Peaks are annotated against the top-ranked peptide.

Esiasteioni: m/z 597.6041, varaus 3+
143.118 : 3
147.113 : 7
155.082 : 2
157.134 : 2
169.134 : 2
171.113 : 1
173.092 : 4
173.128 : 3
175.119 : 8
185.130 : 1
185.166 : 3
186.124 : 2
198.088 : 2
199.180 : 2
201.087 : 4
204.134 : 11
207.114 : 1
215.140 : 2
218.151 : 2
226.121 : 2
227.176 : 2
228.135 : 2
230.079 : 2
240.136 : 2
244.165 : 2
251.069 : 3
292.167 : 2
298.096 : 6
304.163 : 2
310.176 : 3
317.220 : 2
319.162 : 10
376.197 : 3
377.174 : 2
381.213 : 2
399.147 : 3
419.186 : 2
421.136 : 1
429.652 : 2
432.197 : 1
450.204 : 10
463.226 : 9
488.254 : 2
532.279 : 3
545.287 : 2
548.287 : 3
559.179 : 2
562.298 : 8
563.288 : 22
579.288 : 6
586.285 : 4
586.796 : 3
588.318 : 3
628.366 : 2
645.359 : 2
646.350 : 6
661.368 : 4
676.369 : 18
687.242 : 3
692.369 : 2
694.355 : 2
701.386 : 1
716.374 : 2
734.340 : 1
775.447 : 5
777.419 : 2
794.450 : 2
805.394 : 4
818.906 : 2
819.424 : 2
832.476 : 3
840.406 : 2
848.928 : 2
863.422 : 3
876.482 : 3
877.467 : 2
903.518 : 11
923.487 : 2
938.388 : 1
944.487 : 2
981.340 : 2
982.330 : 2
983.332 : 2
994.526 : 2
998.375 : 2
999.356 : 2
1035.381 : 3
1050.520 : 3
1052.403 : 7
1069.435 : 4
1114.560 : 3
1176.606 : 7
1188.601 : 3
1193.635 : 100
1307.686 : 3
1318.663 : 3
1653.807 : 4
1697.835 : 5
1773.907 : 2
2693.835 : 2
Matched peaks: 563.288: y5 | 676.369: y6 | 204.134: y2 | 319.162: y3 | 450.204: y4 | 147.113: y1 | 298.096: b2 | 775.447: y7 | 399.147: b3 | 876.482: y8 | 687.242: b5 | 999.356: b9-NH3 | 998.375: b9-H2O | 429.652: b7 2+ | 559.179: b4 | 186.124: y2-H2O | 421.136: b7-NH3 2+ | 432.197: y4-H2O
Peptide call: C[+57.0215]HTC[+57.0215]QNGGTVILMDGK - 99%
Chemical formula: C71H119N23O25S3
Cleavages seen: 13 of 15
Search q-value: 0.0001
Observed mass: 1789.790 Da
Order not shown by the fragments: C1-H2, N6-G7

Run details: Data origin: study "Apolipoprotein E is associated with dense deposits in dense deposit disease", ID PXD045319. The analysed material came from Homo sapiens. The sample: material: laser-microdissected glomeruli (FFPE kidney biopsy); clinical group: C3 glomerulonephritis. Cleavage enzyme: trypsin.